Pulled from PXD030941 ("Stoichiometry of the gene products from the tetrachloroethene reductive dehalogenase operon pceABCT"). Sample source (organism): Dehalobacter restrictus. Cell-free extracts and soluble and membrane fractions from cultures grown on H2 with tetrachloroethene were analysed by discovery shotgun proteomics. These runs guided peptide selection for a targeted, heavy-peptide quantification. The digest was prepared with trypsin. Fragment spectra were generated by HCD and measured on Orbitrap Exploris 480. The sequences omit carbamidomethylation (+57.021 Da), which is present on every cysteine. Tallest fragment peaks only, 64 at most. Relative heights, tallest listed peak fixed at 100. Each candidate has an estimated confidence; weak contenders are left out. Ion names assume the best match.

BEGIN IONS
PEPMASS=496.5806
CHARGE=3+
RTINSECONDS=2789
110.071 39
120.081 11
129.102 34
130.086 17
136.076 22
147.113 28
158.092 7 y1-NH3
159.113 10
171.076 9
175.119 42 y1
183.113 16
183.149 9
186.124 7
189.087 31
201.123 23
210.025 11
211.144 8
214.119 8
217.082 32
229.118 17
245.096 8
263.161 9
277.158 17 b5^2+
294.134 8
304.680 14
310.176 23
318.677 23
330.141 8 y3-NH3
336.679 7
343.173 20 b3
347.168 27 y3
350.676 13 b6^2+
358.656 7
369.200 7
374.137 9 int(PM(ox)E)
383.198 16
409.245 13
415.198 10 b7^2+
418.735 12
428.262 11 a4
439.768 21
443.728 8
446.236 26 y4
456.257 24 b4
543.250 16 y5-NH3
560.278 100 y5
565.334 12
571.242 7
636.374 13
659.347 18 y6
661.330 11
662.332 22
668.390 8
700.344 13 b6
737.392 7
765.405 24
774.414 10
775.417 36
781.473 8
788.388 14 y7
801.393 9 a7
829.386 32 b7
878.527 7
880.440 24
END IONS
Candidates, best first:
* GERIPM(ox)EVNVGDR: almost certain
Mods: oxidation on M6
Formula: C60H102N20O22S
Calculated mass: 1486.7198 Da
Precursor mass error: +0.1 ppm
Backbone bonds with an ion: 9 of 12
Precursor neutral mass: 1486.720 Da
Probably mixed in: LDEAGVVYK (2+, m/z 497.27): 147.11 = y1 | 229.12 = b2 | 310.18 = y2 | 409.25 = y3 | 565.33 = y5 | 636.37 = y6 | 880.44 = y8